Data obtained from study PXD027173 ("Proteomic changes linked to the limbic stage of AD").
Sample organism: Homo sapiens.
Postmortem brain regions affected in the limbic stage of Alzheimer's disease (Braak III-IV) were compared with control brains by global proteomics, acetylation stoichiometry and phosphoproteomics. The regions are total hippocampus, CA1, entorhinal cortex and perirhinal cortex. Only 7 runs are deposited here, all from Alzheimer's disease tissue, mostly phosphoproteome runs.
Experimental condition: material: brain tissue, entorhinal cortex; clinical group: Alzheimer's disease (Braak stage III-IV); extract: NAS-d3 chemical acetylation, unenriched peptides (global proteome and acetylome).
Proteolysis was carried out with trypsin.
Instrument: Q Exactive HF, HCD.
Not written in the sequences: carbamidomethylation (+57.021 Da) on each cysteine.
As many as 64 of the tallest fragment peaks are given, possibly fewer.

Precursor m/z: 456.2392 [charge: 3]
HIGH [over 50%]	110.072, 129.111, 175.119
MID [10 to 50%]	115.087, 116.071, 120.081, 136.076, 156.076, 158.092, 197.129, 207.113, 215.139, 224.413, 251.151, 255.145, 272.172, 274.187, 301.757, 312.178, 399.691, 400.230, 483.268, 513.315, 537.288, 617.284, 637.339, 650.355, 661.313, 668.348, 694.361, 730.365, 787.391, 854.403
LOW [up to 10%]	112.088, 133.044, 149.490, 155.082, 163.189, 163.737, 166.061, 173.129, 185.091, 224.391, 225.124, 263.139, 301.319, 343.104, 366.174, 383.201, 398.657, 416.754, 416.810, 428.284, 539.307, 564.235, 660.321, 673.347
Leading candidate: GTRPAPGGCIQPR (99%)
Modifications: only the fixed ones; Calculated monoisotopic mass: 1365.6936 Da; Mass error: +1.6 ppm; Intensity explained: 36%; Cleavages seen: 9 of 12; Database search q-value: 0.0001; Source protein: Calcium/calmodulin-dependent protein kinase kinase 2 (CAMKK2, Q96RR4); Observed mass: 1365.696 Da; Residues whose order the peaks leave open: G1-R3, P4-A5
Explained peaks:
175.12 → y1
272.17 → y2
400.23 → y3
513.32 → y4
673.35 → y5
730.37 → y6
787.39 → y7
158.09 → b3 2+
483.27 → b5
637.34 → b7
694.36 → b8
854.40 → b9
255.15 → y2-NH3
383.20 → y3-NH3
112.09 → imm. R-NH3
133.04 → imm. C(cam)